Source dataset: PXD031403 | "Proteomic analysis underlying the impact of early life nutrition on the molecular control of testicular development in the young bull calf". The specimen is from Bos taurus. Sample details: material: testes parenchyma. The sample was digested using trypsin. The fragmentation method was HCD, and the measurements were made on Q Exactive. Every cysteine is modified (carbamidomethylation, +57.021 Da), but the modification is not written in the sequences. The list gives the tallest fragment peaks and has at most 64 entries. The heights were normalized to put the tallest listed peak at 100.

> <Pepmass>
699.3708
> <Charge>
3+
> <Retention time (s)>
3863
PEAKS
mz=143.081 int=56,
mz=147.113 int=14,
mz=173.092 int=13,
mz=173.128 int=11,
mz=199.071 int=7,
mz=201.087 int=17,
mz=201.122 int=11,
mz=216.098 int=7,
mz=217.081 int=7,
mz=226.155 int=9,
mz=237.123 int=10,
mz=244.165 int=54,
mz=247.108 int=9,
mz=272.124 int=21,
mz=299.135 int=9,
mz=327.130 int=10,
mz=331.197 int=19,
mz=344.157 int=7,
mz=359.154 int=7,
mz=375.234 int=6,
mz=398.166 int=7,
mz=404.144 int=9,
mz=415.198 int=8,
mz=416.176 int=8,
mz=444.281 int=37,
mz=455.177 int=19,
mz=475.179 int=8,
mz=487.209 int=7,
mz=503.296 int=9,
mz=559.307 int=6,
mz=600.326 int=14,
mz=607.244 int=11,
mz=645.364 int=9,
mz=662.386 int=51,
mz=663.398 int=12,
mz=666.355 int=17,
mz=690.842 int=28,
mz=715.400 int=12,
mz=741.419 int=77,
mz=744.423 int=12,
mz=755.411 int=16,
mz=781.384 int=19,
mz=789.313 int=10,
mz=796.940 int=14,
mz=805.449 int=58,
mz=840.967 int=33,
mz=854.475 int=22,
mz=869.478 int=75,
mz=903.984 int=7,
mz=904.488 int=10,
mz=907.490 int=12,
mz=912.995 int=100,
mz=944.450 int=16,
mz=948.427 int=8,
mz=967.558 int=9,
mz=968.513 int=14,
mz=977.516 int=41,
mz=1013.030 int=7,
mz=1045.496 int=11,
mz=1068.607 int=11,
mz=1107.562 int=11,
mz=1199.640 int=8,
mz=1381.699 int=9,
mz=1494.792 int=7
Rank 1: AAESGAQSAPLRLEGVDISPK, 0.99
PTMs: none | Elemental formula: C89H150N26O32 | Monoisotopic mass: 2095.0909 Da | Backbone bonds with an ion: 14 of 20 | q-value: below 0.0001 | Source protein: Peptidyl-prolyl cis-trans isomerase FKBP4 (FKBP4, Q9TRY0) | Residues: 8-28 | Observed mass: 2095.091 Da
Identified fragments: 143.081 is b2, 147.113 is y1, 173.092 is internal AE-28, 173.128 is internal IS-28, 199.071 is internal ES-18, 201.087 is internal AE, 201.122 is internal IS, 216.098 is internal QS, 217.081 is internal ES, 226.155 is y2-18, 244.165 is y2, 272.124 is b3, 331.197 is y3, 344.157 is internal SGAQ, 359.154 is b4, 398.166 is b5-18, 416.176 is b5, 444.281 is y4, 487.209 is b6, 559.307 is y5, 662.386 is y12^2, 715.400 is y7, 741.419 is y14^2, 796.940 is y15-17^2, 805.449 is y15^2, 840.967 is y16^2, 869.478 is y17^2, 903.984 is y18-18^2, 904.488 is y18-17^2, 912.995 is y18^2, 968.513 is y19-18^2, 977.516 is y19^2, 1013.030 is y20^2, 1381.699 is b14